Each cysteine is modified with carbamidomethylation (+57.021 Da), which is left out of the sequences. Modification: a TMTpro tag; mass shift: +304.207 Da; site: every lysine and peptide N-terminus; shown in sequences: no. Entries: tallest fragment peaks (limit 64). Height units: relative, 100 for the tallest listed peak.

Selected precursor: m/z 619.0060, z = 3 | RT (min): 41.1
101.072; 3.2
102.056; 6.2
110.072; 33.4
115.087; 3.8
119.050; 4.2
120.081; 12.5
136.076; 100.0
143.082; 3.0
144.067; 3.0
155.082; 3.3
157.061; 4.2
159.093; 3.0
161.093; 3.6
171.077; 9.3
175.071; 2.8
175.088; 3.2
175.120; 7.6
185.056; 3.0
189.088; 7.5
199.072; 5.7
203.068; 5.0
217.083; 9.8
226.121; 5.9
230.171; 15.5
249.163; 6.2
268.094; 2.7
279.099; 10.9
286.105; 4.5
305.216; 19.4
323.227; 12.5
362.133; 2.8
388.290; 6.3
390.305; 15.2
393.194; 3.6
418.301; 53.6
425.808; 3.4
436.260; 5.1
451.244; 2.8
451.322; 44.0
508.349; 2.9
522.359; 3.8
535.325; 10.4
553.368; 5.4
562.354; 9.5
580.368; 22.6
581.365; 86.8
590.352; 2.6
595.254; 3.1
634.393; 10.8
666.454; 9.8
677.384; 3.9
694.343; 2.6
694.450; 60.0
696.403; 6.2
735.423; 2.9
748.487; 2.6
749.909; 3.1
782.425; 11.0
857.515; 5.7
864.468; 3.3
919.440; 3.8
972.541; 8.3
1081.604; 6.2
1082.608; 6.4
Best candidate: IYLYDTSDEK
Est. probability: 0.99
Chemical formula: C72[13C]14H133N13[15N]4O27
Calculated monoisotopic mass: 1853.9908 Da
Error: +2.9 ppm
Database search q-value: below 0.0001
Taxon: Mus musculus
Measured neutral mass: 1853.996 Da
Assignments: Imm-E at 102.06; Imm-Y at 136.08; int(TS-CO) at 161.09; int(TS-H2O) at 171.08; int(SD-CO) at 175.07; int(SD-H2O) at 185.06; int(TS) at 189.09; int(DT-H2O) at 199.07; int(SD) at 203.07; int(DT) at 217.08; int(YD) at 279.10; cleaved tag at 305.22; a1 at 390.31; b1 at 418.30; y1 at 451.32; a2 at 553.37; y2-H2O at 562.35; y2 at 580.37; b2 at 581.37; a3 at 666.45; y3-H2O at 677.38; b3 at 694.45; y4 at 782.43; b4 at 857.52; b5 at 972.54

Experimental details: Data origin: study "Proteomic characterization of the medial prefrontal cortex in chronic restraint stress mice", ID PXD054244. Sample species: Mus musculus. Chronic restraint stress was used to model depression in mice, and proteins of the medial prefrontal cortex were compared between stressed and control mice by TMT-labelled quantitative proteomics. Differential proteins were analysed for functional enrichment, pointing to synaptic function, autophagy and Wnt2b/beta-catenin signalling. The sample: material: medial prefrontal cortex. The protein sample was treated with trypsin for digestion. The mass spectrometer used for acquisition was Orbitrap Fusion Lumos.